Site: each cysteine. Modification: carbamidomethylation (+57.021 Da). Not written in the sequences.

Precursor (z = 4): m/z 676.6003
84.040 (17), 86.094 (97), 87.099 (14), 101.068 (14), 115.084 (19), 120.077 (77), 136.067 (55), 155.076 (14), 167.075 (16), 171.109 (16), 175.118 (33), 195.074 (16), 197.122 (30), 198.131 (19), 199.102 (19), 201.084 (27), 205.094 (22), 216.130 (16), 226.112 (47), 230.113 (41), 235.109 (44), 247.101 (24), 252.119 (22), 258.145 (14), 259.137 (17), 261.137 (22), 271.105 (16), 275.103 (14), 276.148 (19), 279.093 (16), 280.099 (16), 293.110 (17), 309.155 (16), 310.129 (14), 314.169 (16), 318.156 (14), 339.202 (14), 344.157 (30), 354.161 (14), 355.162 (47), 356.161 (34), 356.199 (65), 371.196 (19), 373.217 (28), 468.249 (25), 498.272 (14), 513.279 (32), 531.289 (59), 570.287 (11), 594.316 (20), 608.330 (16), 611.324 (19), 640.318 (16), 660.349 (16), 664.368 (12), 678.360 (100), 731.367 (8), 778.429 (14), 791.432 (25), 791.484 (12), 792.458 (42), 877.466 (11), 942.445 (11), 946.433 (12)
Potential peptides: {"TQNAPVATPQELAEYDAIIFGTPTR": "90%"}
PTMs: none
Molecular formula: C120H187N31O40
Monoisotopic mass: 2702.3552 Da
Measured neutral mass: 2702.372 Da
Identified fragments:
y1+ 175.118
y3+ 373.217
y5+ 531.289
y6+ 678.360
y7+ 791.432
b2+ 230.113
b3+ 344.157
b6+ 611.324
y2-NH3+ 259.137
y3-NH3+ 356.199
y5-H2O+ 513.279
y6-H2O+ 660.349
internal ELA 314.169
internal APVA 339.202
internal PQE 355.162
internal QEL 371.196
internal PQEL 468.249
internal PVATPQ 594.316
imm L/I 86.094
imm Q 101.068
imm L/I 13C 87.099

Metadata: Proteins were digested with trypsin.